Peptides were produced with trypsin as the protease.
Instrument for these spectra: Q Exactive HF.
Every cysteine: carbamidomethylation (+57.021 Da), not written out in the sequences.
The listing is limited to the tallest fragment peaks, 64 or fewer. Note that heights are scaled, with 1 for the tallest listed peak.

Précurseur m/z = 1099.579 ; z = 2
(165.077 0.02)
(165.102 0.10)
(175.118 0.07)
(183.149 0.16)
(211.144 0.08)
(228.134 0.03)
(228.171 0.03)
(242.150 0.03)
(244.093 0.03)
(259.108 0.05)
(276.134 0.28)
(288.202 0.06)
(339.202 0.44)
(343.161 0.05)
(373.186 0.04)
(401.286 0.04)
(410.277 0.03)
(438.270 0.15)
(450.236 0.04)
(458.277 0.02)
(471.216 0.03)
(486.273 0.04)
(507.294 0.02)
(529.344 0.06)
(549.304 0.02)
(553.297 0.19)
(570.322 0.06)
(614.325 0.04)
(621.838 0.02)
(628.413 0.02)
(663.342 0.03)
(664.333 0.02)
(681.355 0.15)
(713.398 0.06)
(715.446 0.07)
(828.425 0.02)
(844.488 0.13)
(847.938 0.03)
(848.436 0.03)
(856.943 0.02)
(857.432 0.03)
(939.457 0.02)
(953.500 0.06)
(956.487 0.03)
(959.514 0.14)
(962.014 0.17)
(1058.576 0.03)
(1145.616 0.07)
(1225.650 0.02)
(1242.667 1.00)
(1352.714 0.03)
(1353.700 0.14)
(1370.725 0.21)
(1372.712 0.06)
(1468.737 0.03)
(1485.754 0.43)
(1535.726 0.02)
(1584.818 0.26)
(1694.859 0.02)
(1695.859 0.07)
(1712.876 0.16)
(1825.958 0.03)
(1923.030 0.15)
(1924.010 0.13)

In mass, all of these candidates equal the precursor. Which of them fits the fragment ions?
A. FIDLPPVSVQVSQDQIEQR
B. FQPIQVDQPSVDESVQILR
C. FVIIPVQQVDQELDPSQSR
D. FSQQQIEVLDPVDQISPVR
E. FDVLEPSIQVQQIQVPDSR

Answer: B, FQPIQVDQPSVDESVQILR. b and y ions matched: 1 for A, 27 for B, 1 for C, 2 for D and 1 for E.

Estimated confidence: near certain
Peak annotations: y1+ at 175.118; int(PI-CO) at 183.149; int(PI) at 211.144; int(QV) at 228.134; int(IQ) at 242.150; int(DQ) at 244.093; b2-NH3+ at 259.108; b2+ at 276.134; y2+ at 288.202; int(QPI) at 339.202; int(QVD) at 343.161; b3+ at 373.186; y3+ at 401.286; int(PIQV) at 438.270; a4+ at 458.277; int(QVDQ) at 471.216; b4+ at 486.273; y4+ at 529.344; int(PIQVD) at 553.297; b5+ at 614.325; y11++ at 621.838; y5+ at 628.413; int(PIQVDQ) at 681.355; b6+ at 713.398; y6+ at 715.446; b7+ at 828.425; y7+ at 844.488; y15-H2O++ at 847.938; y15-NH3++ at 848.436; y15++ at 856.943; b8-NH3+ at 939.457; y17-NH3++ at 953.500; b8+ at 956.487; y8+ at 959.514; y17++ at 962.014; y9+ at 1058.576; y10+ at 1145.616; y11-NH3+ at 1225.650; y11+ at 1242.667; y12-H2O+ at 1352.714; y12-NH3+ at 1353.700; y12+ at 1370.725; y13-NH3+ at 1468.737; y13+ at 1485.754; y14+ at 1584.818; y15-H2O+ at 1694.859; y15-NH3+ at 1695.859; y15+ at 1712.876; y16+ at 1825.958; y17+ at 1923.030